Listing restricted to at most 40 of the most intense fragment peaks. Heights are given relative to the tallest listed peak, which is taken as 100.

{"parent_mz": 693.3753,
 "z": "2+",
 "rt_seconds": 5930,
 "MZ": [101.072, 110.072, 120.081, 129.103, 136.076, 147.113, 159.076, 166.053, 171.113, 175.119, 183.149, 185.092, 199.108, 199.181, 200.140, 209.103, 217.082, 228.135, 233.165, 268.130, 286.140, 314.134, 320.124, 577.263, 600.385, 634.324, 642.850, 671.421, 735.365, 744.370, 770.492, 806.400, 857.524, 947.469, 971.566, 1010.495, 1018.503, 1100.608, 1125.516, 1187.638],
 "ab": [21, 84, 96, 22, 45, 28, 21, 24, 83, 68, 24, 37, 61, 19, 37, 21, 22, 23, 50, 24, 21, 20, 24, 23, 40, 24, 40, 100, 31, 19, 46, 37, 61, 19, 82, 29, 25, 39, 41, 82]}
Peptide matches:
1. TPSENSVAAQLLR - 99%
Modified residues: none | Formula: C58H100N18O21 | Matched intensity: 53% | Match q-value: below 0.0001 | Source protein: Nicalin (nra-2, A5JYX8) | Protein's organism: Caenorhabditis elegans | Measured neutral mass: 1384.736 Da
Assigned peaks: 101.072 imm Q; 171.113 a2; 175.119 y1; 185.092 internal-PS; 199.108 b2; 217.082 internal-SE; 268.130 b3-18; 286.140 b3; 314.134 internal-PSE; 600.385 y5; 642.850 y12^2; 671.421 y6; 770.492 y7; 857.524 y8; 971.566 y9; 1100.608 y10; 1187.638 y11

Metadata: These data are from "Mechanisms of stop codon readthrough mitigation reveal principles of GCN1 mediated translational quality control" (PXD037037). Species listed for the study: Caenorhabditis elegans and Homo sapiens. For digestion, trypsin was used. Instrument: Q Exactive HF; fragmentation: HCD.